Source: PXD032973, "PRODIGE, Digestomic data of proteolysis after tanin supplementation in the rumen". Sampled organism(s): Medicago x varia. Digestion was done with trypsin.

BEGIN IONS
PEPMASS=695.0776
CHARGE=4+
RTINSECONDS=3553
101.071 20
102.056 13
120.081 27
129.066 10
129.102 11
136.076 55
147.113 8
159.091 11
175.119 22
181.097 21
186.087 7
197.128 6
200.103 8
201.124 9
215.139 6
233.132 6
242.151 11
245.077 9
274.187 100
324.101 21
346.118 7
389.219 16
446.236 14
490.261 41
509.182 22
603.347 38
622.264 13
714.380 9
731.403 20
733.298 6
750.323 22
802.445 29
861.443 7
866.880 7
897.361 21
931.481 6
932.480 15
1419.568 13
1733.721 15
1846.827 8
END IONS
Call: YC[Carbamidomethyl]GQLQM[Oxidation]IQEQISNLEAQITDVR with an aluminium ion in place of three protons (+23.958 Da) (unlocalised)
ID confidence: good, 90%
Protein: Keratin, type I cytoskeletal 9 (KRT9, P35527)
Neutral mass: 2776.281 Da
Annotated peaks:
101.071: immonium Q
102.056: immonium E
136.076: immonium Y
175.119: y1
186.087: internal GQ
197.128: internal IT-H2O
200.103: internal AQ
201.124: internal IS
215.139: internal IT
242.151: internal QL
274.187: y2
324.101: b2
346.118: internal C[Carbamidomethyl]GQ
389.219: y3
490.261: y4
509.182: b4
603.347: y5
622.264: b5
714.380: y6-NH3
731.403: y6
733.298: b6-NH3
750.323: b6
802.445: y7
897.361: b7
931.481: y8
1419.568: b11
1733.721: b14
1846.827: b15